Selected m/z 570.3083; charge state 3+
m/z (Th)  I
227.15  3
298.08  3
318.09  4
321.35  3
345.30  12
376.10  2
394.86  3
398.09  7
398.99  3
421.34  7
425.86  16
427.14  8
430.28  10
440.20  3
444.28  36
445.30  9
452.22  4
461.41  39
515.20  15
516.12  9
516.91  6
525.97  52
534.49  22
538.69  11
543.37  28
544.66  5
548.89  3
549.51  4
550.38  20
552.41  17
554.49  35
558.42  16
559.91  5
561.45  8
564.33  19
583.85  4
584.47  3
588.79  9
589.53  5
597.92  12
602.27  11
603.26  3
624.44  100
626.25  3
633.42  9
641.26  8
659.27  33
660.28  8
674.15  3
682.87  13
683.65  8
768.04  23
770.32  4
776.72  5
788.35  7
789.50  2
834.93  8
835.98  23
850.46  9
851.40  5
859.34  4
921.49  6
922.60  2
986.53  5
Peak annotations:
345.30	y2 +K[Acetyl]R
444.28	y3 +V
515.20	y4 +A
602.27	y5 +S
659.27	y6 +G
788.35	y7 +E
394.86	y7^2
859.34	y8 +A
430.28	y8^2
543.37	y10^2 +PE
624.44	b4
850.46	b6 +PE
425.86	b6^2
921.49	b7 +A
461.41	b7^2
525.97	b8^2 +E
554.49	b9^2 +G
597.92	b10^2 +S
633.42	b11^2 +A
768.04	b13^2 +VK[Acetyl]
534.49	y10-H2O^2
588.79	b10-H2O^2
682.87	b12^2 or y13-H2O^2
564.33	p-H2O^3
445.30	y3 13C
603.26	y5 13C
660.28	y6 13C
789.50	y7 13C
851.40	b6 13C
922.60	b7 13C
Top candidate: [TMT6plex]-PAPEPEAEGSAVK[Acetyl]R (0.99)
PTMs: a TMT 6/10/11-plex tag on the N-terminus and acetylation on K13
Error: +2.1 ppm
Matched intensity: 70%
Backbone bonds with an ion: 9 of 13
Protein match: Myocyte-specific enhancer factor 2D (MEF2D, Q14814)
Location: 499-512
Neutral mass: 1707.903 Da
Residues whose order the peaks leave open: P1-E4, P5-E6

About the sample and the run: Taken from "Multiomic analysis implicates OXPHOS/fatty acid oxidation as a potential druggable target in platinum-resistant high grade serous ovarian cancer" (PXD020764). The sample was prepared from Homo sapiens. Proteins were proteolysed with trypsin. How were the spectra acquired? On Orbitrap Fusion, using CID. Fragments were measured at unit resolution, so match them within 0.5 m/z.